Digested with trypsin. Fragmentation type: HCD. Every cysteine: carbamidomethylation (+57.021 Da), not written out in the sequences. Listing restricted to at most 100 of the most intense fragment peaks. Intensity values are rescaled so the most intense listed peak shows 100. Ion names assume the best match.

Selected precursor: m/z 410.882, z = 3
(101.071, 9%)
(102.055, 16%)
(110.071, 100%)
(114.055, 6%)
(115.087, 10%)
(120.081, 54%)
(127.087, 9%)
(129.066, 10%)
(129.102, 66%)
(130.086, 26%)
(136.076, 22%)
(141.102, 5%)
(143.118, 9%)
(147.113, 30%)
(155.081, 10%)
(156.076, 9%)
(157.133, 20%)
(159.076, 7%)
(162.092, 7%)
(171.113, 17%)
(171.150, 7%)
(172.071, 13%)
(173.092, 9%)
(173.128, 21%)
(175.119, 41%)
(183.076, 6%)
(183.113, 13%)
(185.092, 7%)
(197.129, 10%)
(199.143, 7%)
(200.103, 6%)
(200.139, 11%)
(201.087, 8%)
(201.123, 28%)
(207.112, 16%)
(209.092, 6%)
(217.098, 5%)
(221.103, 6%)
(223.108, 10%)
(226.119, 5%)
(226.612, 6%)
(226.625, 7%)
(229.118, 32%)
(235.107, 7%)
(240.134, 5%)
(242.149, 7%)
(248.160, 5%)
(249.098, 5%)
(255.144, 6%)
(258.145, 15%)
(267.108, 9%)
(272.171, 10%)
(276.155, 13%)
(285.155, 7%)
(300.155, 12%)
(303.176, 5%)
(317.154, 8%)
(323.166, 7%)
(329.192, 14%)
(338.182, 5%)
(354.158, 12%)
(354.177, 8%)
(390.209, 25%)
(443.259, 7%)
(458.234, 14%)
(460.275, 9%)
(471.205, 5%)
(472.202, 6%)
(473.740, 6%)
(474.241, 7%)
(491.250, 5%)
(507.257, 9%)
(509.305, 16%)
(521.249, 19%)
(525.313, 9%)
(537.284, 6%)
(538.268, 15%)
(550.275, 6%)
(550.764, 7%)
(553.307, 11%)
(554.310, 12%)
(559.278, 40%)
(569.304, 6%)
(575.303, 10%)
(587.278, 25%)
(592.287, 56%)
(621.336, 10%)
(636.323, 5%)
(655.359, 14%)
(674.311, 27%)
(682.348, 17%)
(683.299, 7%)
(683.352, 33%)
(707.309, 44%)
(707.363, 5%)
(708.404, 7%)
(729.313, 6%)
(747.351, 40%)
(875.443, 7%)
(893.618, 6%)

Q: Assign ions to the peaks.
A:
y1 +K: 147.113
y2 +E: 276.155
y4 +AL: 460.275
y5 +D: 575.303
y7 +GD: 747.351
y8 +K: 875.443
y9^2 +A: 473.740
y10^3 +N: 354.177
y11^2 +G: 559.278
b2 +IG: 171.113
b3 +N: 285.155
y1-18: 129.102
y1-17: 130.086
y2-18: 258.145
y11-18^2: 550.275
y11-17^2: 550.764
b4-18: 338.182
a2: 143.118
imm E: 102.055
y9^2 13C: 474.241

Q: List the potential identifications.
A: IGNAKGDDALEK
ID confidence: 99%
Other possibilities: n/a